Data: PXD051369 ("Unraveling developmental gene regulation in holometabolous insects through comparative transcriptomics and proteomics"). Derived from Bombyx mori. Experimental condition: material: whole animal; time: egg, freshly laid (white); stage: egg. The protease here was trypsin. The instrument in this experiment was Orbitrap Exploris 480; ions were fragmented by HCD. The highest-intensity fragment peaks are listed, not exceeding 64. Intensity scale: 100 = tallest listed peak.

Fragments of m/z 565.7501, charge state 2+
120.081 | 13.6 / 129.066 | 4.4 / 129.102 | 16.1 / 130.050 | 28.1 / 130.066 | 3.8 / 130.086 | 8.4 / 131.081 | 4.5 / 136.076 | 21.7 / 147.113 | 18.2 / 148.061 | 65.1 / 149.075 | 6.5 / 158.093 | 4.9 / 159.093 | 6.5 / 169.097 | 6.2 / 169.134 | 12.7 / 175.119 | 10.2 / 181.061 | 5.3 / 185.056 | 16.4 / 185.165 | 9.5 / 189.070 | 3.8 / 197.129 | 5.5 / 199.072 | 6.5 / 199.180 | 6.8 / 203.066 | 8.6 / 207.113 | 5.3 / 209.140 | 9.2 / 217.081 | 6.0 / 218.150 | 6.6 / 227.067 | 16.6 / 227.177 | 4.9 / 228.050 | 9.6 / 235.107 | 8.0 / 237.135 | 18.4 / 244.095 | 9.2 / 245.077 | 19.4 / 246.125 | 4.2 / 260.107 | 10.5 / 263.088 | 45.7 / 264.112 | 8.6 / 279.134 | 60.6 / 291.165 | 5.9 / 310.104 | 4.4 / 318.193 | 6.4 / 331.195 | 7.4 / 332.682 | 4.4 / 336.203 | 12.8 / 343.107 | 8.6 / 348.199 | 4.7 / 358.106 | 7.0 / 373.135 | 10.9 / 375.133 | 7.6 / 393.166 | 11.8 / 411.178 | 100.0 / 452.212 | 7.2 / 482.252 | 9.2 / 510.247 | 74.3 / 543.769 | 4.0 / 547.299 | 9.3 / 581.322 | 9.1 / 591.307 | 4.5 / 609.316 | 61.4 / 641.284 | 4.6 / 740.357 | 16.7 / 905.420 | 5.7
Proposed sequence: SWHVVMQDE [0.99]
Modifications: none | Theoretical neutral mass: 1129.4862 Da | Matched intensity: 57% | Cleavages seen: 6 of 8 | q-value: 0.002 | Observed mass: 1129.486 Da | Peptide ends: one end was not made by the enzyme | Residues the ladder does not order: S1-H3
Peak annotations:
130.050 y1-H2O
148.061 y1
159.093 W immonium
209.140 internal HV-CO
237.135 internal HV
244.095 internal QD
245.077 y2-H2O
246.125 a2
260.107 internal MQ
263.088 y2
336.203 internal HVV
373.135 y3-H2O
375.133 internal MQD
393.166 b3-H2O
411.178 b3
482.252 a4
510.247 b4
581.322 a5
591.307 b5-H2O
609.316 b5
740.357 b6